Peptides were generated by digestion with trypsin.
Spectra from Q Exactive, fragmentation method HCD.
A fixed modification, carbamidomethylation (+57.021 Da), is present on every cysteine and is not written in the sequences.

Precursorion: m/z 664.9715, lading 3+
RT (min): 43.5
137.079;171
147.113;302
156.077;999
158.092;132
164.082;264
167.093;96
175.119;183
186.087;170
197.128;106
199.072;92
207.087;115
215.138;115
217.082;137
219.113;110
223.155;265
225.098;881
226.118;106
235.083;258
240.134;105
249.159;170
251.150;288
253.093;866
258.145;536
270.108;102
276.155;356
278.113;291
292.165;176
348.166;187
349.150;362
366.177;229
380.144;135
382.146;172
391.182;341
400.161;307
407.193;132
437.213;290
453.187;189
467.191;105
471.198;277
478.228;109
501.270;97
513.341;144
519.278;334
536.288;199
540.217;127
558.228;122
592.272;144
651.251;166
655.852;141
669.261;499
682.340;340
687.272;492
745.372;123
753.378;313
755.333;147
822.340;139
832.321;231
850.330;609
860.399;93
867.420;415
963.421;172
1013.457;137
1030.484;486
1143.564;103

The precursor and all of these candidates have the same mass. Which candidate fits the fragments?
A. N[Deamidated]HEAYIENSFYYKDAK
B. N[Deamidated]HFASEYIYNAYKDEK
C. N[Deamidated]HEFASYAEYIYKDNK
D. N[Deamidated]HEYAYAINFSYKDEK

Candidate B: N[Deamidated]HFASEYIYNAYKDEK.

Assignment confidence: 98%
Peak assignments:
y1: 147.113
int NA-CO: 158.092
int NA: 186.087
int SE-H2O: 199.072
int SE: 217.082
int FA: 219.113
a2: 225.098
b2-H2O: 235.083
b2: 253.093
y2-H2O: 258.145
y2: 276.155
int YN: 278.113
int YK: 292.165
int YNA: 349.150
int SEY: 380.144
b3-H2O: 382.146
y3: 391.182
b3: 400.161
int YKD: 407.193
b4-H2O: 453.187
b4: 471.198
int AYKD: 478.228
y4-H2O: 501.270
y4: 519.278
b5-H2O: 540.217
b5: 558.228
b6-H2O: 669.261
y5: 682.340
b6: 687.272
y6: 753.378
a7: 822.340
b7-H2O: 832.321
b7: 850.330
y7: 867.420
b8: 963.421
y8-NH3: 1013.457
y8: 1030.484
y9: 1143.564